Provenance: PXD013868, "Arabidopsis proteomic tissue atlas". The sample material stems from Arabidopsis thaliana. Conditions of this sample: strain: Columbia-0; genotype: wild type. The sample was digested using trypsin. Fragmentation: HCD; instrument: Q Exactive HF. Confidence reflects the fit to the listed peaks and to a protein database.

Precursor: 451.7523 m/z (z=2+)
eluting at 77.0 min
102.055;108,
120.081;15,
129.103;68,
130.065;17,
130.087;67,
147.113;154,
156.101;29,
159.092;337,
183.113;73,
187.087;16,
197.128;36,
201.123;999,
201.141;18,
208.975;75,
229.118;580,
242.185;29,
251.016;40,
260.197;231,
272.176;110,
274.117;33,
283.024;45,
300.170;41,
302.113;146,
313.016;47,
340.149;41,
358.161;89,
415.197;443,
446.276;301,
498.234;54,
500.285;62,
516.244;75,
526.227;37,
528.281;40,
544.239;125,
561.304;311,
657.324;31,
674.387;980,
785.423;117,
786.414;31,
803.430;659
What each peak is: immonium E 102.055; y1-H2O 129.103; y1-NH3 130.087; y1 147.113; immonium W 159.092; a2 201.123; b2 229.118; y2-H2O 242.185; y2 260.197; WI-CO internal 272.176; DW-CO internal 274.117; WI internal 300.170; DW internal 302.113; EID-H2O internal 340.149; EID internal 358.161; IDW internal 415.197; y3 446.276; IDWI internal 528.281; EIDW internal 544.239; y4 561.304; y5 674.387; y6-H2O 785.423; y6 803.430
Sequences that fit:
1. VEIDWIK: firm, 99%
PTMs: none
Elemental formula: C43H67N9O12
Precursor mass error: -1.0 ppm
Matched intensity: 90%
Bonds covered: 6 of 6
Observed mass: 901.490 Da